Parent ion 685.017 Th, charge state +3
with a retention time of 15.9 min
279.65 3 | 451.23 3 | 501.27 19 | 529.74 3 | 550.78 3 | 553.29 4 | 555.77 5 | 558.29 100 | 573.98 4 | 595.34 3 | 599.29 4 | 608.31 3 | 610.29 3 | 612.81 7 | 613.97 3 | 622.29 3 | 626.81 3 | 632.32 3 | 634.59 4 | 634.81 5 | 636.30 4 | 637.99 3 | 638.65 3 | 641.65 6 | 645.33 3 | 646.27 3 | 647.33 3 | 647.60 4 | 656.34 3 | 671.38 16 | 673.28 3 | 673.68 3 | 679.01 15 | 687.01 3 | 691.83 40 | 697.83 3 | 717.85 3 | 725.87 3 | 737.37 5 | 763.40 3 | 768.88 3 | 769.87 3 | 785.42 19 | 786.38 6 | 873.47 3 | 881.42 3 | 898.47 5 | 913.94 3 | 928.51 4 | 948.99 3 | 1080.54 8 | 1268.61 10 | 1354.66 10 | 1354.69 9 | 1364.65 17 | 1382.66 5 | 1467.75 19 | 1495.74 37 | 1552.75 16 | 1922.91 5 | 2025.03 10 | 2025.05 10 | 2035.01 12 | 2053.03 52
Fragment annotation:
y5: 501.27
y6: 558.29
y6^2+: 279.65
y7: 671.38
y8: 785.42
b10^2+: 553.29
b11: 1268.61
b11^2+: 634.81
b12: 1382.66
b12^2+: 691.83
b13: 1495.74
b14: 1552.75
b12-18: 1364.65
a13: 1467.75
precursor-18^3+: 679.01
precursor: 2053.03
Matches:
1. ANMPDKIISLYNIGPAASR plus a sodium ion in place of a proton (+21.982 Da), site not determined, probability 0.40

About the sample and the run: Peptides were produced with trypsin as the protease. Tandem mass spectra were obtained on timsTOF Pro by means of CID fragmentation.